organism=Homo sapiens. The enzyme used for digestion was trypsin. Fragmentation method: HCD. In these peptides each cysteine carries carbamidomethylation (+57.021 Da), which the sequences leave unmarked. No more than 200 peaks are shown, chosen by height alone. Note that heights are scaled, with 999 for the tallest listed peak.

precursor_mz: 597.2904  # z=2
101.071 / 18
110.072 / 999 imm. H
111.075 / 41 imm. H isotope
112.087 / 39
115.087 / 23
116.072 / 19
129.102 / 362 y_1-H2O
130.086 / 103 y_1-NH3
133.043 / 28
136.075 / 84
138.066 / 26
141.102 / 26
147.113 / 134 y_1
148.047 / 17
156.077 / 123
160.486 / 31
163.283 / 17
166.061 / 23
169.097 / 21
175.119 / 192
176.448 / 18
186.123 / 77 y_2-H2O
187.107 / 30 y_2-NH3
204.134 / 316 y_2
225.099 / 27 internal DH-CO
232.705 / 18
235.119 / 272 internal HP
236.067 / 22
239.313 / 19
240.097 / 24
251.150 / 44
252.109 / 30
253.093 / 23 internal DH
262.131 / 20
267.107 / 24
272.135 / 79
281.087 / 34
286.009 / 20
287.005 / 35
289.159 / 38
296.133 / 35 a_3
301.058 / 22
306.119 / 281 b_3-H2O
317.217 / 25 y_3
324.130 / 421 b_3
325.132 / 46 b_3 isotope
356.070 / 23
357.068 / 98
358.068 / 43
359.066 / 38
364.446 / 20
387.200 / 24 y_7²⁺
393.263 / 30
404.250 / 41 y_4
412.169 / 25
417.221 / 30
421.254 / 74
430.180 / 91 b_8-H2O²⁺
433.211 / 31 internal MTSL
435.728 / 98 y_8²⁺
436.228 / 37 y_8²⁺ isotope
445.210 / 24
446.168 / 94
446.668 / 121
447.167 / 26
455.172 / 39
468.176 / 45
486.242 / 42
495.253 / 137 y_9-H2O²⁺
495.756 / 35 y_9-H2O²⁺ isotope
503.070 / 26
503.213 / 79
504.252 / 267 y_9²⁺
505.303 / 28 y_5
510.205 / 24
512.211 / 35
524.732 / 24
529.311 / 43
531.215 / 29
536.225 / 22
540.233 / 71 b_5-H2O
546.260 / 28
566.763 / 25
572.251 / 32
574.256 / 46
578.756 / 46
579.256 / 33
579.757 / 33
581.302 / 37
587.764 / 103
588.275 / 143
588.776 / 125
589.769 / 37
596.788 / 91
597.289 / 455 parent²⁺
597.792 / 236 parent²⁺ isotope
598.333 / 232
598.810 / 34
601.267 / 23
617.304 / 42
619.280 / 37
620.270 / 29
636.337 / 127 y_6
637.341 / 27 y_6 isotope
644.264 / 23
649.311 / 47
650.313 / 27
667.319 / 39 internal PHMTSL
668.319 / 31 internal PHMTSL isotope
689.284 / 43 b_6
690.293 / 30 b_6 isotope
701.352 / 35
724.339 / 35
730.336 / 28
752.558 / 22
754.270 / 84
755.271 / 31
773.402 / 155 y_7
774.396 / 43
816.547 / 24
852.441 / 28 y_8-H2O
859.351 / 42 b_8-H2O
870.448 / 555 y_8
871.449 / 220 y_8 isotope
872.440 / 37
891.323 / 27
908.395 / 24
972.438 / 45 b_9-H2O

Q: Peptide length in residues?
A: Residue count: 11.

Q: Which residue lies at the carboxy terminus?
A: Lysine (K).

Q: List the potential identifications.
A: {"ADHPHMTSLGK": "99%"}

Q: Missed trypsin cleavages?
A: No.

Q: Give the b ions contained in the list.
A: b3 and b6.

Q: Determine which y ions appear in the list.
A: y1, y2, y3, y4, y5, y6, y7, y8 and y9.